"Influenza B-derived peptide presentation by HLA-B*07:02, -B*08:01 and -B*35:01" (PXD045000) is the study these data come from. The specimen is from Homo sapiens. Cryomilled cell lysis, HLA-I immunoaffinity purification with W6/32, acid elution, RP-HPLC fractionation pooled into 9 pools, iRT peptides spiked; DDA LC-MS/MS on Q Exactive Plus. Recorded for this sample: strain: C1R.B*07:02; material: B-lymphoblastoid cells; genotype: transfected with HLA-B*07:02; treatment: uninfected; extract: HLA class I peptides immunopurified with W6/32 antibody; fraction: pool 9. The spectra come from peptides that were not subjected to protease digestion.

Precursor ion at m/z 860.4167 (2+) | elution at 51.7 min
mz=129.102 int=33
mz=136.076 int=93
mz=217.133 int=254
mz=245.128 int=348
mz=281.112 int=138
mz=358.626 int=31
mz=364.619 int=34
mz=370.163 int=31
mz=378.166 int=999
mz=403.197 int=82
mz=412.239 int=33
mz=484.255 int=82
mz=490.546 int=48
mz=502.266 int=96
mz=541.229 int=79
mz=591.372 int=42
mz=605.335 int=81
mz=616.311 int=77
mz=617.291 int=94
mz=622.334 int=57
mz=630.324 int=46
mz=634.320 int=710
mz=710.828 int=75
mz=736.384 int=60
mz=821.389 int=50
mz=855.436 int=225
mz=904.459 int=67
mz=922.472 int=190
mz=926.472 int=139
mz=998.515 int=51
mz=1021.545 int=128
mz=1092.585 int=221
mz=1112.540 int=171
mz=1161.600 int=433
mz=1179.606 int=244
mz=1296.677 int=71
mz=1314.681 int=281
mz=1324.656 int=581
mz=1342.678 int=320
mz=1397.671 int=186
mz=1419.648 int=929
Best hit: LSGNLHGGSVVASYPFD
Confidence: near certain, 99%
PTMs: none; Precursor error: -4.4 ppm; Explained intensity: 59%; Cleavages seen: 8 of 16; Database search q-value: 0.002; Protein match: Carboxypeptidase D (CPD, O75976); Location: 252-268; Measured neutral mass: 1718.819 Da
Marked peaks: {"136.076": "immonium Y", "217.133": "internal PF-CO", "245.128": "internal PF", "281.112": "y2", "378.166": "y3", "403.197": "b9-H2O 2+", "502.266": "b11-H2O 2+", "541.229": "y4", "622.334": "b6", "736.384": "b8", "904.459": "b10-H2O", "922.472": "b10", "1021.545": "b11", "1092.585": "b12", "1161.600": "b13-H2O", "1179.606": "b13", "1314.681": "a14", "1324.656": "b14-H2O", "1342.678": "b14"}